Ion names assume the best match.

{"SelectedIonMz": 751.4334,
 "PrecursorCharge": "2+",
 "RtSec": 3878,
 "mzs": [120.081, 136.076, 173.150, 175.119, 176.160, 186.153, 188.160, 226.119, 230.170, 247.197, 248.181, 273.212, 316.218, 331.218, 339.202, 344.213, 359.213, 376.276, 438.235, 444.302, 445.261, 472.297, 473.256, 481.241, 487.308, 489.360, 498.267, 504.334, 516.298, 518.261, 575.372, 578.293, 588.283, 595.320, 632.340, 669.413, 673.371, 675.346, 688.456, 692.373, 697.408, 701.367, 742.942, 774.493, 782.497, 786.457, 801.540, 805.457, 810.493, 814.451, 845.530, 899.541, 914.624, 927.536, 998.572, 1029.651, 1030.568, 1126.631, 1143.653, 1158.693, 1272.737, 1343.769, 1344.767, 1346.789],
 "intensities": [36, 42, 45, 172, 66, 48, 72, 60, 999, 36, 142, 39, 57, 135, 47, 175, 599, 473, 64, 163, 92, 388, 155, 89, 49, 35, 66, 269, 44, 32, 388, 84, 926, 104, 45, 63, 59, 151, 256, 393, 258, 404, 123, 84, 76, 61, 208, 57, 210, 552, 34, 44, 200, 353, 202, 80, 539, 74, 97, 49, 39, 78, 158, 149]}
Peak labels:
- 175.12: y1 +R
- 498.27: y4 +PPE
- 595.32: y5 +P
- 692.37: y6 +P
- 805.46: y7 +L
- 1030.57: y9 +PQ
- 1143.65: y10 +I
- 359.21: b1 +[TMT6plex]-E
- 472.30: b2 +I
- 697.41: b4 +PQ
- 810.49: b5 +L
- 481.24: y4-NH3
- 578.29: y5-NH3
- 675.35: y6-NH3
- 1126.63: y10-NH3
- 331.22: a1
- 444.30: a2
- 669.41: a4
- 782.50: a5
- 339.20: internal-IPQ
- 518.26: internal-PPPPE
- 230.17: whole tag
Possible peptides:
  [TMT6plex]-EIPQLPPPPER (firm)
Modifications: a TMT 6/10/11-plex tag on the N-terminus | Elemental formula: C66[13C]4H113N16[15N]O19 | Calculated mass: 1500.8503 Da | Precursor error: +1.3 ppm | Matched intensity: 42% | Cleavages seen: 7 of 10 | Source protein: Dumpy, isoform Q (dpy, M9PB30) | Organism: Drosophila melanogaster | Neutral mass: 1500.852 Da
Apparently also in the isolation window: [TMT6plex]-NEDILLAQK[TMT6plex] [z=2] - y1 376.28, b2 473.26, y2 504.33, y3 575.37, b3 588.28, y4 688.46, b4 701.37, y5 801.54, b5 814.45, y6 914.62, b6 927.54, b7 998.57, y7 1029.65, y8 1158.69

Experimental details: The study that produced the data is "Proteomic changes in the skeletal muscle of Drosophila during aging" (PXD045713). The origin of the sample is Drosophila melanogaster. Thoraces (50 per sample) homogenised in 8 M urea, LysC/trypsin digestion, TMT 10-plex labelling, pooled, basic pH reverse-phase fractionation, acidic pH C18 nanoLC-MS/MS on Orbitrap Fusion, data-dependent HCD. Experimental condition: run type: fraction series; strain: w1118; material: thorax (skeletal muscle), male; mixed conditions: age 1 week and 8 weeks; fraction: 13. The peptides result from digestion with trypsin. Which instrument and fragmentation? Orbitrap Fusion and HCD.